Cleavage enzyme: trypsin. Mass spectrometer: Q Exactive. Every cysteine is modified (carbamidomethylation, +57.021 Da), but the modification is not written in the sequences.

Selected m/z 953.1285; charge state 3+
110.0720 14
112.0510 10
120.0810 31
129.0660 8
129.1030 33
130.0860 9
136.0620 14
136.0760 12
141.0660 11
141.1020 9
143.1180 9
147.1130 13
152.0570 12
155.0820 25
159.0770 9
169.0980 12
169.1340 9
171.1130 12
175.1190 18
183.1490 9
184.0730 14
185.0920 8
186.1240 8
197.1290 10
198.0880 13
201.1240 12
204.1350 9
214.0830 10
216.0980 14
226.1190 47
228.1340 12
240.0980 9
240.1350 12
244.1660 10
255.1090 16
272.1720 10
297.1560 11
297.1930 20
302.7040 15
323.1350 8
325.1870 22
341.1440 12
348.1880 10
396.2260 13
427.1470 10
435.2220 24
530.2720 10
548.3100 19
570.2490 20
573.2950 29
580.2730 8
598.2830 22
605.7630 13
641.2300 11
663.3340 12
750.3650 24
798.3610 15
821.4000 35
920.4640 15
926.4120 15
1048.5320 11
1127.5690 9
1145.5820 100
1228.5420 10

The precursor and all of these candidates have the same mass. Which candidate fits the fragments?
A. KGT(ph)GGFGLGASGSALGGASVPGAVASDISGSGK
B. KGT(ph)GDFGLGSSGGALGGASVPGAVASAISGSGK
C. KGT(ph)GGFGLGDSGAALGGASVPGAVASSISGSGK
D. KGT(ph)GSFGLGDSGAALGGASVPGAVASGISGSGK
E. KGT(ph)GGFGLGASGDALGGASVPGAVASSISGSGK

Option A.

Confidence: 98%
Fragment assignments: [(120.0810, "F immonium"), (129.0660, "GA internal"), (129.1030, "y1-H2O"), (130.0860, "y1-NH3"), (141.0660, "AS-H2O internal"), (143.1180, "GL-CO internal"), (147.1130, "y1"), (155.0820, "PG internal"), (159.0770, "AS internal"), (169.0980, "b2-NH3"), (169.1340, "VP-CO internal"), (171.1130, "GL internal"), (184.0730, "b3++"), (186.1240, "b2"), (197.1290, "VP internal"), (198.0880, "GAS-H2O internal"), (201.1240, "IS internal"), (204.1350, "y2"), (216.0980, "GAS internal"), (226.1190, "PGA internal"), (228.1340, "GLG internal"), (325.1870, "VPGA internal"), (348.1880, "y4"), (396.2260, "PGAVA internal"), (435.2220, "y5"), (530.2720, "b6-H3PO4"), (548.3100, "y6"), (570.2490, "b13-H2O++"), (573.2950, "y13++"), (605.7630, "b14-H2O++"), (663.3340, "y7"), (750.3650, "y8"), (798.3610, "b8"), (821.4000, "y9"), (920.4640, "y10"), (926.4120, "b10"), (1048.5320, "y12"), (1127.5690, "y13-H2O"), (1145.5820, "y13"), (1228.5420, "b14")]